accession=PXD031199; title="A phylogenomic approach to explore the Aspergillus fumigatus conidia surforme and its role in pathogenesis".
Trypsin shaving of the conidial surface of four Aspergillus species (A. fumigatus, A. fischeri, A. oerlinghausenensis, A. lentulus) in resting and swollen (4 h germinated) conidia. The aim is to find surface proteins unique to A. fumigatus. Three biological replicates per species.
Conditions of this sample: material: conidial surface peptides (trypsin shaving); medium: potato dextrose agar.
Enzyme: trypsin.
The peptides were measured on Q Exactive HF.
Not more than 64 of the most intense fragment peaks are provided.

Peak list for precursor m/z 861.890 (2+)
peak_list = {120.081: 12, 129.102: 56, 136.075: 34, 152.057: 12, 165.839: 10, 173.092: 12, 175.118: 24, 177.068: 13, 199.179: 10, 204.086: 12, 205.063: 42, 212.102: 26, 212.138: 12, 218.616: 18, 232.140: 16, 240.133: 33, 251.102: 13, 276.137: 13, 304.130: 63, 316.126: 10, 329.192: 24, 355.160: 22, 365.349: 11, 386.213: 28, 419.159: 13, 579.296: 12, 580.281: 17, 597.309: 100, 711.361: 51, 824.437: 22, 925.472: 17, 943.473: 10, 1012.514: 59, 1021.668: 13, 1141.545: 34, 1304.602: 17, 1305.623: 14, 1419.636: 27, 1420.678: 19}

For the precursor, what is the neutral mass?
1721.765 Da, found by subtracting 1.00728 from the m/z and multiplying the difference by 2.

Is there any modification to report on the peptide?
Yes: oxidation on M1.

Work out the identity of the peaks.
y1 +R = 175.118 | y2 +G = 232.140 | y3 +P = 329.192 | y4 +G = 386.213 | y6 +PN = 597.309 | y7 +N = 711.361 | y8 +L = 824.437 | y9 +T = 925.472 | y10 +S = 1012.514 | y11 +E = 1141.545 | y12 +Y = 1304.602 | y13 +D = 1419.636 | b2 +M[+15.9949]G = 205.063 | b3 +V = 304.130 | b4 +D = 419.159 | y6-NH3 = 580.281 | b3-CH4SO = 240.133 | b4-CH4SO = 355.160 | a2 = 177.068 | a3 = 276.137 | internal-NP = 212.102 | imm. Y = 136.075

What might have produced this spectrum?
M[+15.9949]GVDYESTLNPNGPGR [0.99]

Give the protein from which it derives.
Probable endo-1,3(4)-beta-glucanase NFIA_089530 (NFIA_089530, A1DHY9, Neosartorya fischeri), residues 84 to 99 (not unique: other genes encoding it, 3).

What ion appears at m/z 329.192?
Ion y3 is the peak at m/z 329.192: the last 3 residues (PGR), charge 1+.